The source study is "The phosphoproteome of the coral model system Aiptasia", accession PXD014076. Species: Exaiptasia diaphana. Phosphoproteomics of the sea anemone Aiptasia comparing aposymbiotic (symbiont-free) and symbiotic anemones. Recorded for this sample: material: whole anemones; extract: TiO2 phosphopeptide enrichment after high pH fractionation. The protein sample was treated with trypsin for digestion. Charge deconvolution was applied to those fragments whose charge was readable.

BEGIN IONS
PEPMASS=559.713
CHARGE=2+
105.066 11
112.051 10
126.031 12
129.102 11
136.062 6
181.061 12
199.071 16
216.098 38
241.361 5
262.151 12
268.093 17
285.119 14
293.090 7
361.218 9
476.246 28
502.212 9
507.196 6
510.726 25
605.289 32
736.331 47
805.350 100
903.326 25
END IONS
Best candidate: SQS[Phospho]MEDVSR
Confidence: high
Modified residues: phosphorylation on S3; Share of listed intensity explained: 78%; Cleavages seen: 6 of 8; Protein's organism: Exaiptasia diaphana
Ions assigned:
262.15	y2
361.22	y3
476.25	y4
605.29	y5
736.33	y6
903.33	y7
216.10	b2
805.35	y7-H3PO4
507.20	y8-H2O++
199.07	b2-NH3
285.12	b3-H3PO4
510.73	prec-H3PO4++